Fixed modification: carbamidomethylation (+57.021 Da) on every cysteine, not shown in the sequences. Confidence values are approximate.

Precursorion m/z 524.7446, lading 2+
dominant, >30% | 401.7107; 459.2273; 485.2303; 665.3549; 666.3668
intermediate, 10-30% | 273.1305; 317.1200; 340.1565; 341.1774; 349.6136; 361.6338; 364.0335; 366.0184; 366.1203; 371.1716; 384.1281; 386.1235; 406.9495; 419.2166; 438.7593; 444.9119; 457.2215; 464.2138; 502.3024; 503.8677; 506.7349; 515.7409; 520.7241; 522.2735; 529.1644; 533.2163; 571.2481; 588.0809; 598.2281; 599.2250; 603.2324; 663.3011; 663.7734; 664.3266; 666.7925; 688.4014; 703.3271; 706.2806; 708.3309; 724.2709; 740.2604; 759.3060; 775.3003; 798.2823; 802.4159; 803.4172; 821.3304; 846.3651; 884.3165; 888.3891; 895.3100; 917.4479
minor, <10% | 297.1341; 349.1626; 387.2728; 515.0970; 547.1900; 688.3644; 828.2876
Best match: MDHYDIVR
Confidence: firm, 99%
PTMs: none
Matched intensity: 32%
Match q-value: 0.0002
From protein: Minor tail protein (25, Q9B096)
Organism: Mycobacterium phage
Neutral mass: 1047.475 Da
Order not shown by the fragments: V7-R8
Ions assigned:
b3-18 366.1203
b3 384.1281
y3 387.2728
y6^2 401.7107
y7^2 459.2273
y4 502.3024
prec-18^2 515.7409
b4 547.1900
y5 665.3549
b6 775.3003
y6 802.4159
y7 917.4479

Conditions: Material from Mycobacterium phage Bxb1 was analysed. Sample details: material: purified phage particles; extract: SDS lysate, S-trap tryptic digest. Protein cleavage by trypsin. Measured on timsTOF Pro 2.